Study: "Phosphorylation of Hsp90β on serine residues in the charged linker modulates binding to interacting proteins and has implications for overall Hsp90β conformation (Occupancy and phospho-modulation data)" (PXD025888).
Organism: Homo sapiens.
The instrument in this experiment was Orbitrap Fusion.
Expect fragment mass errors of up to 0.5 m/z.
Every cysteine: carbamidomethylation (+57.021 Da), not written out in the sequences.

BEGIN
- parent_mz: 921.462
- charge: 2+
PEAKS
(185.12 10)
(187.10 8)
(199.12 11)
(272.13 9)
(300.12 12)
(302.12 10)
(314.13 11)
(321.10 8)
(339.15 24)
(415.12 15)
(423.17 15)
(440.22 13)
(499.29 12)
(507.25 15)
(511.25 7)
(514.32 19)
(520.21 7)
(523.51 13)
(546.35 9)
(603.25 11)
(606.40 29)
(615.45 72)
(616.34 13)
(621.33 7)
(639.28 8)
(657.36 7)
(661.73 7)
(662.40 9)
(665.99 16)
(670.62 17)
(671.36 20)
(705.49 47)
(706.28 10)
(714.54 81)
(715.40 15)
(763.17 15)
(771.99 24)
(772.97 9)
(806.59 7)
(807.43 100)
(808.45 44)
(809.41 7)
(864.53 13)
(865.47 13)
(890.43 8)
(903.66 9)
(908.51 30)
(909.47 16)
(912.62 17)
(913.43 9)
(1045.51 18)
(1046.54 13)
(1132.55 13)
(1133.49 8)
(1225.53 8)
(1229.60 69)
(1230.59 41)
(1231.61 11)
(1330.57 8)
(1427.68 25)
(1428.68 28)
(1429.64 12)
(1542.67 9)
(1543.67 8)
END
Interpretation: IWDPTPSHTPAGAATPGR(+10)
Chance of being right: 99%
PTMs: a heavy SILAC label on R18
Formula: C75[13C]6H122N20[15N]4O25
Theoretical neutral mass: 1840.9096 Da
Intensity explained: 72%
Cleavages seen: 12 of 17
Precursor neutral mass: 1840.909 Da
Stretches of unproven order: I1-W2, P6-S7, P10-A11, G12-A13, P16-G17
Annotated peaks: 185.12 (y1+ +R(+10)), 339.15 (y3+ +PG), 440.22 (y4+ +T), 511.25 (y5+ +A), 639.28 (y7+ +GA), 807.43 (y9+ +PA), 908.51 (y10+ +T), 1045.51 (y11+ +H), 523.51 (y11++), 1229.60 (y13+ +PS), 615.45 (y13++), 1330.57 (y14+ +T), 665.99 (y14++), 1427.68 (y15+ +P), 714.54 (y15++), 1542.67 (y16+ +D), 771.99 (y16++), 300.12 (b2+ +IW), 415.12 (b3+ +D), 321.10 (y3-H2O+), 423.17 (y4-NH3+), 621.33 (y7-H2O+), 890.43 (y10-H2O+), 606.40 (y13-H2O++), 705.49 (y15-H2O++), 272.13 (a2+), 1132.55 (y12+ or b10+), 912.62 (precursor-H2O++), 808.45 (y9+ iso1), 909.47 (y10+ iso1), 1046.54 (y11+ iso1), 1230.59 (y13+ iso1), 1428.68 (y15+ iso1), 1543.67 (y16+ iso1)